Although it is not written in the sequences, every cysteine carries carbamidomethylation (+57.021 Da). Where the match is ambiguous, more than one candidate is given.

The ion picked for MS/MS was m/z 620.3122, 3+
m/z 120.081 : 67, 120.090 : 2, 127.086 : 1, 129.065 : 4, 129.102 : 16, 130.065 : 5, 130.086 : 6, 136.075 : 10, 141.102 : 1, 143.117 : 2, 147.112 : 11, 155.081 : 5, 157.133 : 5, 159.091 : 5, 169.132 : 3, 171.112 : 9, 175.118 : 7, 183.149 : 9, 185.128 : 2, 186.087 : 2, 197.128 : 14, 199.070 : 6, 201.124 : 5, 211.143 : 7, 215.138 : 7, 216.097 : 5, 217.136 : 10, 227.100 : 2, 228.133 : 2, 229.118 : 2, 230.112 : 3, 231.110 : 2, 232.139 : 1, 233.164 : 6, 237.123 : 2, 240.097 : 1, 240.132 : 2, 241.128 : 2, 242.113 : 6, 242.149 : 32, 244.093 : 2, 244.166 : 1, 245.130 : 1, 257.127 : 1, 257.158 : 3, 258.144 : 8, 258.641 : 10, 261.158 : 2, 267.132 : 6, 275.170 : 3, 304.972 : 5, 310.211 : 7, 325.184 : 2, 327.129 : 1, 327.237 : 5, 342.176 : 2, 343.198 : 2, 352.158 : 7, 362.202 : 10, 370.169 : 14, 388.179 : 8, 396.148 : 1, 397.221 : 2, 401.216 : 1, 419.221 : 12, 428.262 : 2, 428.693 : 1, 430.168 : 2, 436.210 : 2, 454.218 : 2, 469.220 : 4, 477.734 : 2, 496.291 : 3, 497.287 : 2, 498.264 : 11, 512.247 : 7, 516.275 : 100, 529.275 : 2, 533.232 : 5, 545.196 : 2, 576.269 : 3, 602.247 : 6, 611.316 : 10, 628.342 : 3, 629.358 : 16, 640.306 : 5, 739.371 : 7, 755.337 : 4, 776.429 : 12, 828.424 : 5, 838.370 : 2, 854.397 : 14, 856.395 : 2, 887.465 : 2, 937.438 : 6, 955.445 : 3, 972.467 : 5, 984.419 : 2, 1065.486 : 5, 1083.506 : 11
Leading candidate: VPIWDQDTQFLPGSQK
Est. probability: 0.99
Could also be: none close
Mods: none; Explained intensity: 68%; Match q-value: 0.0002; Taxon: Mus musculus
Interpreted peaks:
m/z 120.081: immonium F
m/z 127.086: PG-CO internal
m/z 129.102: y1-H2O
m/z 130.086: y1-NH3
m/z 147.112: y1
m/z 155.081: PG internal
m/z 159.091: immonium W
m/z 169.132: a2
m/z 183.149: PI-CO internal
m/z 197.128: b2
m/z 211.143: PI internal
m/z 216.097: SQ internal
m/z 230.112: TQ internal
m/z 233.164: FL-CO internal
m/z 242.113: PGS internal
m/z 244.093: DQ internal
m/z 257.158: y2-H2O
m/z 258.144: y2-NH3
m/z 258.641: y5++
m/z 261.158: FL internal
m/z 275.170: y2
m/z 310.211: b3
m/z 362.202: y3
m/z 370.169: PGSQ internal
m/z 397.221: PIW internal
m/z 401.216: y4-H2O
m/z 419.221: y4
m/z 430.168: WDQ internal
m/z 496.291: b4
m/z 498.264: y5-H2O
m/z 512.247: PIWD internal
m/z 516.275: y5
m/z 545.196: WDQD internal
m/z 611.316: b5
m/z 629.358: y6
m/z 640.306: PIWDQ internal
m/z 739.371: b6
m/z 755.337: PIWDQD internal
m/z 776.429: y7
m/z 854.397: b7
m/z 887.465: y8-NH3
m/z 937.438: b8-H2O
m/z 955.445: b8
m/z 1065.486: b9-H2O
m/z 1083.506: b9

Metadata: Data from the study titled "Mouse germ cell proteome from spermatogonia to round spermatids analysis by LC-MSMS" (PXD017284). The biological source of the sample is Mus musculus. Conditions of this sample: material: male germ cells; fraction: fraction 3. Protease for the digest: trypsin. Instrument used: Q Exactive HF. Fragmentation used: HCD.